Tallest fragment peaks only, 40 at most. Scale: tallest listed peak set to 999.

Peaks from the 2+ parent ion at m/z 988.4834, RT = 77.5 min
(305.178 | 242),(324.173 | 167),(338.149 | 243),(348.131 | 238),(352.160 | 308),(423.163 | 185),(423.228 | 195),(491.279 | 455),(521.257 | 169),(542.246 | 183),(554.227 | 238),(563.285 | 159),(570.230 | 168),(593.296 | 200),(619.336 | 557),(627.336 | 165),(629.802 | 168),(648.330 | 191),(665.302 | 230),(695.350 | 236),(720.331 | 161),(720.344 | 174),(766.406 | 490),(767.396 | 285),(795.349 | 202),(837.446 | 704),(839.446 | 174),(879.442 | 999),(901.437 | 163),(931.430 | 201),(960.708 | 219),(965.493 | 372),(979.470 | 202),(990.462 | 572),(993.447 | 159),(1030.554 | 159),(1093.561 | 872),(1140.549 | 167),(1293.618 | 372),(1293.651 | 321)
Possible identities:
  W[Dioxidation]FGFLEAQQAFQSVGTK (confidence 0.90)
Modified residues: dioxidation on W1
Formula: C92H130N22O27
Calculated mass: 1974.9476 Da
Bonds covered: 11 of 16
Protein: Bifunctional glutamate/proline--tRNA ligase (EPRS1, P07814)
Taxon: Homo sapiens
Peak assignments:
| m/z | ion |
|---|---|
| 879.442 | y16^2 |
| 1093.561 | y10 |
| 837.446 | y8 |
| 619.336 | y6 |
| 766.406 | y7 |
| 491.279 | y5 |
| 965.493 | y9 |
| 1293.651 | y12 |
| 338.149 | a2 |
| 305.178 | y3 |
| 348.131 | b2-H2O |
| 695.350 | y13-NH3^2 |
| 665.302 | b5-H2O |
| 979.470 | p-H2O^2 |
| 423.163 | b3 |
| 570.230 | b4 |
| 993.447 | b8-H2O |

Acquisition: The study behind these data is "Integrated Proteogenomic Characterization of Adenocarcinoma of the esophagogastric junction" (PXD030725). The biological material was derived from Homo sapiens. Conditions of this sample: material: esophagogastric junction tissue. Proteins were subjected to digestion with trypsin. Mass spectrometer: autoflex.